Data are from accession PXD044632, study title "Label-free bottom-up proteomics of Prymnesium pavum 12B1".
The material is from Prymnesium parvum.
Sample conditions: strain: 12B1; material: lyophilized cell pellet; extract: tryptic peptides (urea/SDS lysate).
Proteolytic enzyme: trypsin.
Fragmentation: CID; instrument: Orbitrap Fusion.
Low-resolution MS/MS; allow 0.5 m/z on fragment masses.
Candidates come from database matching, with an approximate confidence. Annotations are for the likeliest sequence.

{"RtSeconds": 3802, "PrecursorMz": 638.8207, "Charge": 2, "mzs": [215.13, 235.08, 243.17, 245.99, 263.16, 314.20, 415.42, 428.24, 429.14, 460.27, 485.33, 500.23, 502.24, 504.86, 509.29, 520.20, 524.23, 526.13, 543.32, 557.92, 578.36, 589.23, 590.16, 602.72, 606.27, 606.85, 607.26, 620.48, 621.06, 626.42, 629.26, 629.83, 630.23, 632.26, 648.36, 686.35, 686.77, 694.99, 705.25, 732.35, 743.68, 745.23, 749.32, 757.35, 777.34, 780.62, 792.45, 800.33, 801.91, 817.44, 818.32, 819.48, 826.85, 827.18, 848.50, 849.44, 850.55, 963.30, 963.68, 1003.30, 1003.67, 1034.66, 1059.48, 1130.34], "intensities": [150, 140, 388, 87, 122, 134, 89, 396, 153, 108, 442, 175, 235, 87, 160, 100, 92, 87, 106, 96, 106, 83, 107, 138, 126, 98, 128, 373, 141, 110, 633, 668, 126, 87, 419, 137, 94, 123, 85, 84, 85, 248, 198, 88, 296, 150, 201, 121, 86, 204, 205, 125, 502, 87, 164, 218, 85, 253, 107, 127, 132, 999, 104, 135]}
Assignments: 428.24 y4, 485.33 y5 +G, 648.36 y6 +Y, 777.34 y7 +E, 848.50 y8 +A, 963.30 y9 +D, 1034.66 y10 +A, 243.17 b2 +LE, 314.20 b3 +A, 500.23 b5 +DA, 629.26 b6 +E, 792.45 b7 +Y, 849.44 b8 +G, 1059.48 b10 +PL, 1130.34 b11 +A, 215.13 a2, 629.83 p-H2O++, 850.55 b8 13C
Possible sequences: {"LEADAEYGPLAK": "99%"}
PTMs: none; Molecular formula: C57H89N13O20; Precursor mass error: -6.1 ppm; Explained intensity: 48%; Bond coverage: 9 of 11; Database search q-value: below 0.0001; Measured neutral mass: 1275.627 Da; Order taken from the database: L1-E2, P9-L10